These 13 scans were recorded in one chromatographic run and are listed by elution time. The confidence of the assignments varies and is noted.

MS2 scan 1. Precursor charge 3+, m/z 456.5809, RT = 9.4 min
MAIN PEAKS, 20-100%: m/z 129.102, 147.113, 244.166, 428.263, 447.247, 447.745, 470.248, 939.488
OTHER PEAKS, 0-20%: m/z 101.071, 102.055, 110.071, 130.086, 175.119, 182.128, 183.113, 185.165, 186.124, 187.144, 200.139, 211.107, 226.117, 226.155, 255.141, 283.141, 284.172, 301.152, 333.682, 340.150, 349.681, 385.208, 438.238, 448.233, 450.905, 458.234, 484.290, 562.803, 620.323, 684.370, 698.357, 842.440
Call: KN(+0.98)GKPPLQNNEK
Estimated probability: 98%
Formula: C58H98N18O20
Order not shown by the fragments: P6-E11
Interpreted peaks: 147.11 y(1), 842.44 y(7), 939.49 y(8), 470.25 y(8)^2, 562.80 y(10)^2, 620.32 y(11)^2, 301.15 b(3), 129.10 y(1)-H2O, 130.09 y(1)-NH3, 226.12 b(2)-H2O, 283.14 b(3)-H2O, 255.14 b(5)-NH3^2, 450.91 prec-NH3^3, 684.37 prec^2, 101.07 Imm-Q, 102.06 Imm-E

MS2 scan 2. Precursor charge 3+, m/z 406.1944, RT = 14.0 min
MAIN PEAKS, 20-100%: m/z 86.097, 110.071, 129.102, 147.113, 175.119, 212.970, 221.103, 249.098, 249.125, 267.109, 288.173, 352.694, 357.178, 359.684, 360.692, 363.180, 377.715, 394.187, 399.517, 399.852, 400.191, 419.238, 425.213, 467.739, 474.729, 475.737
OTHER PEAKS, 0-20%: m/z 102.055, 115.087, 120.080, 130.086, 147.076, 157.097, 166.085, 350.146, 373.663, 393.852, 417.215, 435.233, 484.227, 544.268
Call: unknown

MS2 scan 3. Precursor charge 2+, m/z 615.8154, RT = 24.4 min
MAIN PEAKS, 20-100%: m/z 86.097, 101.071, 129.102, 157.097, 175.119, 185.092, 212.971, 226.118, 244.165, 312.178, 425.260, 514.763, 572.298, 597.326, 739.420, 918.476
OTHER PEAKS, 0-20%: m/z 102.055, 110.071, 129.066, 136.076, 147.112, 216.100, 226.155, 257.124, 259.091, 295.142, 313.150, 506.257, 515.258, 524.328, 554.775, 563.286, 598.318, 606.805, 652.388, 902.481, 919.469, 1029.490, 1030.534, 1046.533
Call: no reliable match

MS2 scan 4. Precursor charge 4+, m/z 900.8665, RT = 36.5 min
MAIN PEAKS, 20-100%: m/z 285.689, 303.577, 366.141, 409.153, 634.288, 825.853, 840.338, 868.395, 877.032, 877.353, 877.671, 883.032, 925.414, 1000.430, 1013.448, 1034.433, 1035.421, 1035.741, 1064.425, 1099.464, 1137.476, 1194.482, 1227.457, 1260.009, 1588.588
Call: NMYSGGENVQMN(+0.98)GDTPHDGGHGGGGHADC(+71.04)EELQR via the M+2 peak
Estimated probability: 60%
Interpreted peaks: 825.85 y(16)^2, 1000.43 y(19)^2, 1194.48 y(23)^2, 1260.01 y(24)^2, 840.34 y(24)^3, 883.03 y(25)^3, 409.15 b(3), 1099.46 y(21)-H2O^2

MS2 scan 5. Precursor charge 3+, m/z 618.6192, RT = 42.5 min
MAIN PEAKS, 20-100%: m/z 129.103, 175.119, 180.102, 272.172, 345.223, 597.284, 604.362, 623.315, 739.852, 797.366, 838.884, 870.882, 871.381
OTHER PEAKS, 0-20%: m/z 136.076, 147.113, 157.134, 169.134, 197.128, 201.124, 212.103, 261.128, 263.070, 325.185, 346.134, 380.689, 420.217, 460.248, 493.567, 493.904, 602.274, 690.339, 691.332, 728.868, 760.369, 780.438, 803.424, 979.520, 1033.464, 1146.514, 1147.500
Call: IM(+15.99)DPNIVGSEHYDVAR with a sodium ion in place of a proton (+21.982 Da) (unlocalised)
Estimated probability: 90%
Interpreted peaks: 175.12 y(1), 345.22 y(3), 460.25 y(4), 623.32 y(5), 760.37 y(6), 380.69 y(6)^2, 1033.46 y(9), 728.87 y(13)^2, 797.37 y(14)^2, 870.88 y(15)^2, 261.13 b(2), 838.88 y(15)-CH4SO^2, 197.13 b(2)-CH4SO, 597.28 prec-CH4SO^3, 325.19 internal-PNI, 136.08 Imm-Y, 871.38 y(15)^2+i

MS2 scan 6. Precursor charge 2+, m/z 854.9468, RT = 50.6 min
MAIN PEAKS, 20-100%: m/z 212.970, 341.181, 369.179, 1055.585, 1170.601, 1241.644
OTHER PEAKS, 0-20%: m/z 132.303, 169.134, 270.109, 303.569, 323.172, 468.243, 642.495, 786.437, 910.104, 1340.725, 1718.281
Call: DGPVVADPTAPNVTVTR
Estimated probability: 90%
Formula: C73H121N21O26
Order not shown by the fragments: D1-P3, P8-A10, P11-R17
Interpreted peaks: 786.44 y(7), 1055.59 y(10), 1170.60 y(11), 1241.64 y(12), 1340.73 y(13), 270.11 b(3), 369.18 b(4), 468.24 b(5), 341.18 a(4)

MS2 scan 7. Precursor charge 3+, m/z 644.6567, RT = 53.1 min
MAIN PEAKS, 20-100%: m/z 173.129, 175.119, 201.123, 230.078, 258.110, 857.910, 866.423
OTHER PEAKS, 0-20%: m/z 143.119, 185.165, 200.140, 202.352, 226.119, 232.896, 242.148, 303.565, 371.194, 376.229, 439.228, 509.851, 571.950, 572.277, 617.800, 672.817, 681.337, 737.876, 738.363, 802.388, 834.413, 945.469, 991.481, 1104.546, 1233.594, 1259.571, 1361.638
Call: unidentified

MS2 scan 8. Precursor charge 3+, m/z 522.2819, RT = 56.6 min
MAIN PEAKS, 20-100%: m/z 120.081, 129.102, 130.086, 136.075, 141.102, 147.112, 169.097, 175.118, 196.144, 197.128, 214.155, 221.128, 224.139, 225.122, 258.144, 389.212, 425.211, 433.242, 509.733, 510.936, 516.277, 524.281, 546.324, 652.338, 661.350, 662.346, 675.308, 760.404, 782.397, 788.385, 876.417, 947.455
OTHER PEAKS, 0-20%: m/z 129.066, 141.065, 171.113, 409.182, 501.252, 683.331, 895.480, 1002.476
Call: QLGGSVQLVDIGTQK, carrying a sodium ion in place of a proton (+21.982 Da) at an undetermined site
Estimated probability: 90%
Interpreted peaks: 147.11 y(1), 433.24 y(4), 546.32 y(5), 683.33 y(6), 782.40 y(7), 895.48 y(8), 662.35 y(13)^2, 129.10 y(1)-H2O, 130.09 y(1)-NH3, 258.14 y(2)-NH3, 224.14 b(2)-H2O, 225.12 b(2)-NH3, 425.21 b(5)-H2O, 524.28 b(6)-H2O, 652.34 b(7)-H2O, 1002.48 b(10)-NH3, 214.16 a(2), 516.28 prec-H2O^3, 171.11 internal-LG

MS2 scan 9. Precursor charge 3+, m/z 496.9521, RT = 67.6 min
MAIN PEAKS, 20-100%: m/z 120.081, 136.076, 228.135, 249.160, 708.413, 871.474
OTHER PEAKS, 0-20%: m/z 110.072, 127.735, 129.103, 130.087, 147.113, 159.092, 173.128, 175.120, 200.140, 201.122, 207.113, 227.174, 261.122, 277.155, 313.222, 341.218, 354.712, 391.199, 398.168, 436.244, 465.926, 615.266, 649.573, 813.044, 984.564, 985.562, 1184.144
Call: YLNLLYPSHVLR via the M+1 peak
Estimated probability: 99%
Formula: C71H110N18O17
Order not shown by the fragments: Y1-L2, P7-L11
Interpreted peaks: 175.12 y(1), 708.41 y(6), 354.71 y(6)^2, 871.47 y(7), 436.24 y(7)^2, 984.56 y(8), 277.16 b(2), 391.20 b(3), 249.16 a(2), 200.14 internal-LN-CO, 227.17 internal-LL, 228.14 internal-LN, 261.12 internal-YP, 341.22 internal-LNL, 110.07 Imm-H, 136.08 Imm-Y, 985.56 y(8)+i

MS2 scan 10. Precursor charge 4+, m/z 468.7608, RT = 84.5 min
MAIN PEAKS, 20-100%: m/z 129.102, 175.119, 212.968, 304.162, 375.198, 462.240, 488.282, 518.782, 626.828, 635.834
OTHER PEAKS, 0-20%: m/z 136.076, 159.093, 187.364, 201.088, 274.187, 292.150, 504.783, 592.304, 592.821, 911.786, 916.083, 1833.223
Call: KAEVMLGHGLFSLLAER via the M+1 peak
Estimated probability: 90%
Formula: C84H139N23O23S
Order not shown by the fragments: K1-G9, F11-S12
Interpreted peaks: 175.12 y(1), 304.16 y(2), 375.20 y(3), 488.28 y(4), 462.24 b(9)^2, 518.78 b(10)^2, 635.83 b(12)^2, 626.83 b(12)-H2O^2, 201.09 internal-AE

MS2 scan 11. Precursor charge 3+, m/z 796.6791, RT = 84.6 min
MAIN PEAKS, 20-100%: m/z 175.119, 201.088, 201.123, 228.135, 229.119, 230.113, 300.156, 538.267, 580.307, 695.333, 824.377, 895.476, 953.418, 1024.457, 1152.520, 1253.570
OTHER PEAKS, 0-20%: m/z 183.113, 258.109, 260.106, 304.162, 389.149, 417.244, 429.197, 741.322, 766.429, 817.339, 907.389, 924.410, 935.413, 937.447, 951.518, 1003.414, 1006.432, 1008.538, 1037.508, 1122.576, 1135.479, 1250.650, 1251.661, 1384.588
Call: DLAEMQEWMTQAEEDYLER via the M+1 peak
Estimated probability: 99%
Formula: C101H151N25O38S2
Order not shown by the fragments: D1-L2, M5-E7
Interpreted peaks: 175.12 y(1), 304.16 y(2), 417.24 y(3), 580.31 y(4), 695.33 y(5), 824.38 y(6), 953.42 y(7), 1024.46 y(8), 1152.52 y(9), 1253.57 y(10), 1384.59 y(11), 229.12 b(2), 300.16 b(3), 429.20 b(4), 817.34 b(7), 1003.41 b(8), 935.41 y(7)-H2O, 1135.48 y(9)-NH3, 201.12 a(2), 201.09 internal-AE, 230.11 internal-TQ, 258.11 internal-QE, 260.11 internal-MQ, 389.15 internal-EMQ

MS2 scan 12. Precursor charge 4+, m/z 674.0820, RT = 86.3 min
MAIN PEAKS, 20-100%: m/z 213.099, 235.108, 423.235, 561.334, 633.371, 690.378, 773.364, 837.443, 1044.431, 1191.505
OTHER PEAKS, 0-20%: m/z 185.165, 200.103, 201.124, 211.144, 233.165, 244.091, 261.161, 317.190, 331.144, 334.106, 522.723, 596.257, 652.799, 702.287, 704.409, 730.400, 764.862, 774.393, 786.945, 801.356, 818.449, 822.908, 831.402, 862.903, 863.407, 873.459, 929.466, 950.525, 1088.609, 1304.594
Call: DFSSHQVNEFLAQMLQNAPLPLGH
Estimated probability: 90%
Formula: C120H181N33O36S
Order not shown by the fragments: D1-Q6, N8-E9, A12-Q16, P19-L20, P21-L22, G23-H24
Interpreted peaks: 213.10 y(2), 423.24 y(4), 633.37 y(6), 317.19 y(6)^2, 704.41 y(7), 818.45 y(8), 702.29 b(6), 801.36 b(7), 1044.43 b(9), 522.72 b(9)^2, 1191.51 b(10), 596.26 b(10)^2, 1304.59 b(11), 652.80 b(11)^2, 235.11 a(2), 200.10 internal-AQ, 211.14 internal-PL, 233.17 internal-FL-CO, 244.09 internal-NE, 261.16 internal-FL, 331.14 internal-AQM

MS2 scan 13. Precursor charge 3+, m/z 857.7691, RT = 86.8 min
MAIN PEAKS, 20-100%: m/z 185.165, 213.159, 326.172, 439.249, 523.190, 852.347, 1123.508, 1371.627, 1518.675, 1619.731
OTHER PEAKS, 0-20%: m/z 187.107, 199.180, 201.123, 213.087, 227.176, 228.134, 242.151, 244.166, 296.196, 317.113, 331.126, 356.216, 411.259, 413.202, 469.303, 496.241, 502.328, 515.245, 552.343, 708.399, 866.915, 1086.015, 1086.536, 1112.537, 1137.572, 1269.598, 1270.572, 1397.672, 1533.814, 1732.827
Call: VITSPDLLITFTFGTLSLEHHDD
Estimated probability: 90%
Formula: C117H179N27O38
Order not shown by the fragments: V1-I2, T3-S4, P5-L8, G14-L16, S17-E19, H20-D23
Interpreted peaks: 523.19 y(4), 852.35 y(7), 1123.51 y(10), 1270.57 y(11), 1371.63 y(12), 1518.68 y(13), 1619.73 y(14), 1732.83 y(15), 866.92 y(15)^2, 1086.02 y(19)^2, 213.16 b(2), 296.20 b(3)-H2O, 708.40 b(7)-H2O, 185.17 a(2), 199.18 internal-LL-CO, 201.12 internal-LS, 213.09 internal-PD, 227.18 internal-LL, 326.17 internal-PDL, 413.20 internal-SPDL, 552.34 internal-PDLLI

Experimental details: Material from Bos taurus was analysed. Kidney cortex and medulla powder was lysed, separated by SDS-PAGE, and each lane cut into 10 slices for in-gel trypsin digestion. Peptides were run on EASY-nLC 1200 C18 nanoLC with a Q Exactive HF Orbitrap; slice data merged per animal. Sample conditions: strain: German Holstein; material: kidney cortex and medulla; medium: total mixed ration, 15% crude protein. Protein digestion was performed with trypsin. Instrument for these spectra: Q Exactive HF.